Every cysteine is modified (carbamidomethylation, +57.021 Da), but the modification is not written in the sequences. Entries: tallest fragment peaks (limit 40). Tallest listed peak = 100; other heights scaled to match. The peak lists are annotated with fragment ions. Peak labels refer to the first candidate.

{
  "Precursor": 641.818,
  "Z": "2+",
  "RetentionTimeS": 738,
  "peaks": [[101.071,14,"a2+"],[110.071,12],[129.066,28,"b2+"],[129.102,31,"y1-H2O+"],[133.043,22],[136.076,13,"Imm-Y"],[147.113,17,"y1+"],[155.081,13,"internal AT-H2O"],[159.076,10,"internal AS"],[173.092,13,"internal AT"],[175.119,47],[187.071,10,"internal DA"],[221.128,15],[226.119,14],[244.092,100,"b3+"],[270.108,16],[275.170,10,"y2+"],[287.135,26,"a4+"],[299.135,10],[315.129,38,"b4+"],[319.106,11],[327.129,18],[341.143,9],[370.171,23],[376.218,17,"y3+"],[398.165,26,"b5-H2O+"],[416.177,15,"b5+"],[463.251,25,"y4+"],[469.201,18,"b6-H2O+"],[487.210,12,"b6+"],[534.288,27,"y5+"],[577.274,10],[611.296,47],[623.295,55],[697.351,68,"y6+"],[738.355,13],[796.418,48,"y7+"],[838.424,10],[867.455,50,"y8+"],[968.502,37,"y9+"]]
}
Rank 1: AGDATAVYASTQK
Confidence in the match: 0.99
Share of listed intensity explained: 67% | Cleavages seen: 11 of 12 | Species: Arabidopsis thaliana | Residues the ladder does not order: A1-G2

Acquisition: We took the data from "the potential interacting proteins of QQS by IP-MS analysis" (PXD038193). Species of origin: Arabidopsis thaliana. Anthers at flower stages 12-15 were collected; proteins were immunoprecipitated via the FLAG or GFP tag and analysed by LC-MS/MS on an LTQ instrument. Conditions of this sample: material: anthers; time: flower stage 12-15; genotype: QQS overexpression (35S:QQS-Flag); extract: anti-FLAG immunoprecipitation. Protease used: trypsin. Fragmentation: HCD; instrument: LTQ.